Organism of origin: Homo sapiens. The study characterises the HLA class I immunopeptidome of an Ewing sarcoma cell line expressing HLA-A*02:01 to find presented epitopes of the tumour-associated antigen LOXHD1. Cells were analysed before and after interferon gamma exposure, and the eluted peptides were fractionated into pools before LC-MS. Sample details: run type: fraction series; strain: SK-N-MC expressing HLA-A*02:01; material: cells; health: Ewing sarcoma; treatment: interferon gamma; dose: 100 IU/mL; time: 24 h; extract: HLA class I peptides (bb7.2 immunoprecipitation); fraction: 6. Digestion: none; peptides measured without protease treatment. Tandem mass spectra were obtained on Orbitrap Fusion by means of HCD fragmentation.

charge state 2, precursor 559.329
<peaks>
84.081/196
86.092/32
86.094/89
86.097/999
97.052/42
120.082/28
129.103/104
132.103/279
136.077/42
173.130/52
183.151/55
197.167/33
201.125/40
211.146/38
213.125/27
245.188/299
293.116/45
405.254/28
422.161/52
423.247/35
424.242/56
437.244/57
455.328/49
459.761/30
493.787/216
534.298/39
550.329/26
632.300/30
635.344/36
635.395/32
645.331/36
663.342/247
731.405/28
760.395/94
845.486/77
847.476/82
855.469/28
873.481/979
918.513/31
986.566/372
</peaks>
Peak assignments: {"132.103": "y1", "245.188": "y2", "455.328": "y4", "405.254": "b3", "534.298": "b4", "663.342": "b5", "760.395": "b6", "873.481": "b7", "437.244": "b7(2+)", "986.566": "b8", "493.787": "b8(2+)", "645.331": "b5-H2O", "855.469": "b7-H2O", "635.344": "a5", "845.486": "a7", "550.329": "prec-H2O(2+)", "183.151": "int PI-CO", "211.146": "int PI", "293.116": "int YE", "422.161": "int YEE", "84.081": "Imm-K-NH3", "86.097": "Imm-L/I", "136.077": "Imm-Y"}
Potential peptides:
1. KIYEEPIIL: 99%
PTMs: none
Theoretical neutral mass: 1116.6431 Da
Intensity explained: 85%
Protein's organism: Homo sapiens
Observed mass: 1116.643 Da
Order taken from the database: K1-Y3